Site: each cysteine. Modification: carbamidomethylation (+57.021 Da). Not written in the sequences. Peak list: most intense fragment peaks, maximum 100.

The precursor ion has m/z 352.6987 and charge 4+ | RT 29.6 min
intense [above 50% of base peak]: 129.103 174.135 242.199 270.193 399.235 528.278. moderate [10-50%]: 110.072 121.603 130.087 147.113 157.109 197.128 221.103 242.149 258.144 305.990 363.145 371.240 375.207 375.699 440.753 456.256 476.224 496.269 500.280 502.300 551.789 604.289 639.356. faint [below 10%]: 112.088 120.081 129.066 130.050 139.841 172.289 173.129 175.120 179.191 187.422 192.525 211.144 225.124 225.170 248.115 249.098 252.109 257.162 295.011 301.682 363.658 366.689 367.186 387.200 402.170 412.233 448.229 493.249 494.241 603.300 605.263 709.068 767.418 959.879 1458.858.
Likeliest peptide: RIEELQHNLQK 99%
Modified residues: none; Monoisotopic mass: 1406.7630 Da; Error: +1.9 ppm; Explained intensity: 56%; Taxon: Homo sapiens; Neutral mass: 1406.766 Da; Order not shown by the fragments: R1-I2, N8-Q10
Peak assignments: b(2) at 270.193 | b(3) at 399.235 | a(2) at 242.199 | b(4) at 528.278 | y(1)-H2O at 129.103 | y(6)-NH3++ at 375.699 | immonium H at 110.072 | y(1) at 147.113 | y(8)-H2O++ at 496.269 | y(5) at 639.356 | a(3) at 371.240 | y(4) at 502.300 | y(1)-NH3 at 130.087 | y(2)-NH3 at 258.144 | a(4) at 500.280 | y(7)++ at 440.753 | int(LQ) at 242.149 | int(LQHN) at 493.249 | int(HN) at 252.109 | immonium R-NH3 at 112.088 | y(6) at 767.418 | y(2)-H2O at 257.162

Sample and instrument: The sample was taken from Homo sapiens. The sample was digested using trypsin. Fragmented by HCD.